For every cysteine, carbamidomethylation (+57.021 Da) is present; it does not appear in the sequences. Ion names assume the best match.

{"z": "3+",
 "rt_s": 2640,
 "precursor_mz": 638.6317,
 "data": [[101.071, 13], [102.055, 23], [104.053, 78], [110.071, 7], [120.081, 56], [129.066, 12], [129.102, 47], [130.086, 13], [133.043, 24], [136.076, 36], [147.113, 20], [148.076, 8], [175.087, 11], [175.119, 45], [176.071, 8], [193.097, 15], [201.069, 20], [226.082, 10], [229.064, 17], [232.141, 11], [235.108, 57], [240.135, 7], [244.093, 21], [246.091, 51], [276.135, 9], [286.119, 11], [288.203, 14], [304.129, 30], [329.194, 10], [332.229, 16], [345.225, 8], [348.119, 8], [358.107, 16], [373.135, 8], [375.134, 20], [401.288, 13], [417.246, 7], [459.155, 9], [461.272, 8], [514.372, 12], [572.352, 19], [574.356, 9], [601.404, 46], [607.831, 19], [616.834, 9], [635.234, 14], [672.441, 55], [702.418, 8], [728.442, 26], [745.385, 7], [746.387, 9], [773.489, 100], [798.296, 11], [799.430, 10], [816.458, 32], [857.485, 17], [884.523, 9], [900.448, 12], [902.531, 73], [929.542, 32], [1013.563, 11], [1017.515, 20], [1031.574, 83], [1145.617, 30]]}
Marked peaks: immonium M 104.053, y_1+ 175.119, immonium Y 136.076, y_7+ 728.442, immonium C(cam) 133.043, immonium E 102.055, y_9+ 1017.515, y_5+ 572.352, y_8+ 857.485, b_6+ 635.234, y_2+ 232.141, b_7+ 798.296, y_3+ 345.225
Ranked matches: {"M(+15.99)EDSGVYVCEGVNLIGR": "99%"}
Mods: oxidation on M1; Explained intensity: 23%; Backbone bonds with an ion: 9 of 16; Stretches of unproven order: M1-V6, G11-V12, N13-L14
Likely also present: MNEETASLLLR, 2+, precursor 638.83. Ions: b_2+ 246.091, y_2+ 288.203, b_3+ 375.134, y_3+ 401.288, y_4+ 514.372, y_5+ 601.404, y_6+ 672.441, y_7+ 773.489, y_8+ 902.531, y_9+ 1031.574, y_10+ 1145.617

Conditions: Derived from Mus musculus. Sample conditions: material: blood plasma. The peptides come from proteins digested with trypsin. Fragmentation was done with HCD.